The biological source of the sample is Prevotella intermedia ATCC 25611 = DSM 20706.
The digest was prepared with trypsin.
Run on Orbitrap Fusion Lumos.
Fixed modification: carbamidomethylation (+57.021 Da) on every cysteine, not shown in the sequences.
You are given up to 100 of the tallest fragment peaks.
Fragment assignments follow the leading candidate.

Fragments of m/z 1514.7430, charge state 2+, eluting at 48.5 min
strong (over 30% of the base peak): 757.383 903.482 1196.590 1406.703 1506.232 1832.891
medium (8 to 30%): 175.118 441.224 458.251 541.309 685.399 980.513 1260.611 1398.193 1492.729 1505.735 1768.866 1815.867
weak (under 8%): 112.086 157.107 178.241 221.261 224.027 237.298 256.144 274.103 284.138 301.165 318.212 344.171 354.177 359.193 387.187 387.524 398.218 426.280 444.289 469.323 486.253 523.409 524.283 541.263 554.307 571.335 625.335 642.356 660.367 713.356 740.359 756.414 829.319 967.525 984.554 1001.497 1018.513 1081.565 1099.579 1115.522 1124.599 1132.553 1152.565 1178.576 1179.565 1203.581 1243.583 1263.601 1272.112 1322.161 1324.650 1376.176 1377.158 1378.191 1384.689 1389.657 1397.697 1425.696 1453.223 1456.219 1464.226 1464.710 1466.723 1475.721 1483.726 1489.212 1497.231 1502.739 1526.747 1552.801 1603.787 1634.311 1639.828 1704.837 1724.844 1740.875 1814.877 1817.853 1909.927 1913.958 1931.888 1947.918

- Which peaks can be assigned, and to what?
  y1 175.118
y3 458.251
y4 571.335
y6 756.414
y7 903.482
y8 1018.513
y9 1132.553
y10 1203.581
y11 1260.611
y12 1389.657
y13 1502.739
y14 1603.787
y15 1704.837
y16 1832.891
y17 1947.918
y22(2+) 1272.112
y24(2+) 1378.191
y25(2+) 1406.703
y26(2+) 1464.226
b3 274.103
b4 387.187
b5 486.253
b6 642.356
b7 757.383
b9 967.525
b10 1081.565
b11 1196.590
b12 1324.650
b13 1425.696
b13(2+) 713.356
b14 1526.747
b15 1639.828
b16 1768.866
y1-H2O 157.107
y2-NH3 344.171
y3-NH3 441.224
y4-NH3 554.307
y9-NH3 1115.522
y11-NH3 1243.583
y16-H2O 1814.877
y16-NH3 1815.867
y22-NH3(2+) 1263.601
y25-H2O(2+) 1397.697
y25-NH3(2+) 1398.193
b6-NH3 625.335
b7-NH3 740.359
b11-H2O 1178.576
b11-NH3 1179.565
a4 359.193
a16 1740.875
precursor-H2O(2+) 1505.735
precursor-NH3(2+) 1506.232
internal-PW-CO 256.144
internal-PW 284.138
internal-GLVR 426.280
R-NH3 immonium 112.086

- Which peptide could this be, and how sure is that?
  TDGLVRDPINDQTTLEGANDFGQLPWR
Est. probability: 0.99

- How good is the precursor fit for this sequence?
  +0.9 ppm, based on a calculated m/z of 1514.7416.

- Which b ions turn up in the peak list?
  b3, b4, b5, b6, b7, b9, b10, b11, b12, b13, b14, b15 and b16.

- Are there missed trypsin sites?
  1, C-terminal to R6.